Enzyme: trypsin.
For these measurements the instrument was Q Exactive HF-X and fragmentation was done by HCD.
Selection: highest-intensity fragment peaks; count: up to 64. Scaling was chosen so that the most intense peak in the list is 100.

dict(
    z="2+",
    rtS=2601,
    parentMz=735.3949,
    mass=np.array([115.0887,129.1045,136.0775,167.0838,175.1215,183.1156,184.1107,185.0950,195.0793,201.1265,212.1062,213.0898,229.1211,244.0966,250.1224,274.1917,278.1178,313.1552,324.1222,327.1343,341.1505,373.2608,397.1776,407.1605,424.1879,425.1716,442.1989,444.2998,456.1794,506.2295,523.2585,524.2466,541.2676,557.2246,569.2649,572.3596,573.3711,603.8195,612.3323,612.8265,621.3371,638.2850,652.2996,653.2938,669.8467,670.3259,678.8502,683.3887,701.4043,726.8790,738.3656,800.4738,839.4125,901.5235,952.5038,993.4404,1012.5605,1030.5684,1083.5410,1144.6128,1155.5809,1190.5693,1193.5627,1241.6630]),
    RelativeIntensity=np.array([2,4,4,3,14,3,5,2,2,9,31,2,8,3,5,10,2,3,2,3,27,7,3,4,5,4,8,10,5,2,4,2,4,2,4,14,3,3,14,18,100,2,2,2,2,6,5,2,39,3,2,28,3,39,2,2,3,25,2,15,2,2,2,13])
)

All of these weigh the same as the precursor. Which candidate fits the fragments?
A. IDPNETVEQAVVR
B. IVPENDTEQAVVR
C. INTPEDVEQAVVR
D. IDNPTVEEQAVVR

A: IDPNETVEQAVVR.

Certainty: 99%
Peak labels:
175.1215 → y_1
184.1107 → internal PN-CO
185.0950 → internal DP-CO
201.1265 → a_2
212.1062 → internal PN
213.0898 → internal DP
229.1211 → b_2
244.0966 → internal NE
274.1917 → y_2
327.1343 → internal DPN
341.1505 → internal PNE
373.2608 → y_3
442.1989 → internal PNET
444.2998 → y_4
456.1794 → internal DPNE
541.2676 → a_5
569.2649 → b_5
572.3596 → y_5
612.3323 → y_11-H2O++
612.8265 → y_11-NH3++
621.3371 → y_11++
652.2996 → b_6-H2O
653.2938 → b_6-NH3
669.8467 → y_12-H2O++
678.8502 → y_12++
683.3887 → y_6-H2O
701.4043 → y_6
726.8790 → precursor-NH3++
800.4738 → y_7
901.5235 → y_8
1012.5605 → y_9-H2O
1030.5684 → y_9
1144.6128 → y_10
1241.6630 → y_11